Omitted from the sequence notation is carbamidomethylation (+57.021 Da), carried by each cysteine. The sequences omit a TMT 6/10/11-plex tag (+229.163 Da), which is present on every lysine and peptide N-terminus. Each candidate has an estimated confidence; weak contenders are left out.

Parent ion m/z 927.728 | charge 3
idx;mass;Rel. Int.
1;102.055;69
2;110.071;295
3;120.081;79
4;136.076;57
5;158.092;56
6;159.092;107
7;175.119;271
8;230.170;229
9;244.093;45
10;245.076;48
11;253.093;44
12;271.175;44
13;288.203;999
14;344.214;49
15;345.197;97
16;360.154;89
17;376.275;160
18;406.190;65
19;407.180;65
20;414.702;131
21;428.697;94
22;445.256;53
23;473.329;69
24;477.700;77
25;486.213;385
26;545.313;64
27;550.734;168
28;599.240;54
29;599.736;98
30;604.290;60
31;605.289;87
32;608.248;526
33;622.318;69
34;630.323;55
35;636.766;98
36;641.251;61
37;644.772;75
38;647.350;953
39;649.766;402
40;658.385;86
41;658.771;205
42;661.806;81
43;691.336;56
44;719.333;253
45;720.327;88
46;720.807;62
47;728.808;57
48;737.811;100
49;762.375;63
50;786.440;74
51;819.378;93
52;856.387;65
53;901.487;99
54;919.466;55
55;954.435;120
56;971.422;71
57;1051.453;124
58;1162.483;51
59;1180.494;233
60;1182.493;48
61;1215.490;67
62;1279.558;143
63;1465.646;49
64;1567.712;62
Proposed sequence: NTCNHDEDTWVECEDPFDLR
Reliability: secure
PTMs: only the fixed ones; Theoretical neutral mass: 2780.1645 Da; Intensity explained: 76%; Backbone bonds with an ion: 16 of 19; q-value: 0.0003; Protein match: CD5 antigen-like (CD5L, O43866); Organism: Homo sapiens; Precursor neutral mass: 2780.162 Da; Order not fixed by the main ion series: C13-E14, P16-D18
Ion assignments:
  175.119 y1 +R
  288.203 y2 +L
  647.350 y5 +PFD
  762.375 y6 +D
  1051.453 y8 +CE
  1180.494 y9 +E
  1279.558 y10 +V
  1465.646 y11 +W
  344.214 b1 +N
  445.256 b2 +T
  605.289 b3 +C
  719.333 b4 +N
  856.387 b5 +H
  428.697 b5++
  971.422 b6 +D
  486.213 b6++
  550.734 b7++ +E
  1215.490 b8 +D
  608.248 b8++
  658.771 b9++ +T
  158.092 y1-NH3
  271.175 y2-NH3
  630.323 y5-NH3
  1162.483 y9-H2O
  477.700 b6-NH3++
  599.240 b8-H2O++
  599.736 b8-NH3++
  649.766 b9-H2O++
  691.336 a4
  245.076 int. DE
  253.093 int. HD
  360.154 int. DPF
  102.055 E immonium
  110.071 H immonium
  120.081 F immonium
  159.092 W immonium
  230.170 whole tag

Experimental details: Sample origin: Homo sapiens. The sample: run type: fraction series; material: synovial tissue; mixed groups: rheumatoid arthritis pools and osteoarthritis pools; extract: high pH reversed-phase peptide fraction. Digestion protease: trypsin. Run on Q Exactive, fragmented with HCD.